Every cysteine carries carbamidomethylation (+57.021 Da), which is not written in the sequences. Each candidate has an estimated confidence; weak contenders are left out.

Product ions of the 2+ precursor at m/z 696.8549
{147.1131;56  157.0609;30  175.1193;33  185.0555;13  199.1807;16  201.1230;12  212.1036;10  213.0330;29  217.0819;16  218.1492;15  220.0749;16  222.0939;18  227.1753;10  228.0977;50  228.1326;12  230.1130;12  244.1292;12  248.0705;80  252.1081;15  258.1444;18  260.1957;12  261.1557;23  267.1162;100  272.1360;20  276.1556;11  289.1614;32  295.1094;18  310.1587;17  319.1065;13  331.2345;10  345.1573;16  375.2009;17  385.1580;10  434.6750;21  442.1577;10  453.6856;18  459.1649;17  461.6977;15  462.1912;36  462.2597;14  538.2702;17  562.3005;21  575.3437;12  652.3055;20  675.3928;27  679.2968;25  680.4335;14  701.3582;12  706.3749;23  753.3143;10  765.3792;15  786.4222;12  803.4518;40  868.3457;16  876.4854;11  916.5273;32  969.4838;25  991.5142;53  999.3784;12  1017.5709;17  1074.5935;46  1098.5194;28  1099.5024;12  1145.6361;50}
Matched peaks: 147.1131: y1, 201.1230: y2-NH3, 212.1036: int(AGT-H2O), 218.1492: y2, 220.0749: a2, 230.1130: int(AGT), 248.0705: b2, 319.1065: b3, 331.2345: y3, 345.1573: int(LCA), 459.1649: b5-H2O, 562.3005: y5, 675.3928: y6, 786.4222: y7-NH3, 803.4518: y7, 916.5273: y8, 1017.5709: y9, 1074.5935: y10, 1145.6361: y11
Possible peptides: {"SCAGTIQLCALAK": "99%"}
Mods: only the fixed ones; Mass error: +3.7 ppm; Explained intensity: 35%; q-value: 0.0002

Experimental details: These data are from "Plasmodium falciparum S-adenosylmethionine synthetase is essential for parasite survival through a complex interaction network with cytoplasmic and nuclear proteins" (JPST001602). The sample: organism: Plasmodium falciparum; strain: NF54; extract: streptavidin pull-down of biotinylated proteins; method: nanoLC-MS/MS Orbitrap Exploris 480 DDA positive mode. Digestion was done with trypsin. Fragmented using HCD.